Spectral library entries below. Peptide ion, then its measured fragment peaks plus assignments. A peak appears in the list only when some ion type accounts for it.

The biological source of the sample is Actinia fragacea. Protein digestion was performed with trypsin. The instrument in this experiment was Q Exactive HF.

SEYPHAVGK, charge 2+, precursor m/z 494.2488
101.107 5 immonium K
102.055 15 immonium E
110.071 23 immonium H
129.102 75 y1-H2O
130.086 16 y1-NH3
136.075 100 immonium Y
147.112 30 y1
186.123 14 y2-H2O
189.086 55 a2
204.134 24 y2
209.103 8 HA internal
217.081 67 b2
235.118 20 PH internal
256.152 7 y5^2
303.201 8 y3
304.679 14 y6^2
306.155 11 PHA internal
374.238 18 y4
380.144 6 b3
386.210 10 y7^2
405.223 13 PHAV internal
462.244 5 PHAVG internal
511.297 21 y5
608.349 59 y6
771.411 18 y7
Match confidence: 99%

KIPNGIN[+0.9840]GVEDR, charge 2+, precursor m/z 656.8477
102.055 8 immonium E
175.118 21 y1
242.186 13 b2
269.123 15 PNG internal
290.146 11 y2
382.208 7 IPNG internal
419.189 7 y3
497.233 9 PNGIN[+0.9840] internal
527.248 7 y10-H2O^2
527.743 9 y10-NH3^2
536.255 100 y10^2
575.278 24 y5
592.794 8 y11^2
647.840 8 precursor-H2O^2
690.302 37 y6
860.405 18 y8
974.446 23 y9
1053.491 6 y10-H2O
1054.486 7 y10-NH3
1071.502 83 y10
Match confidence: 99%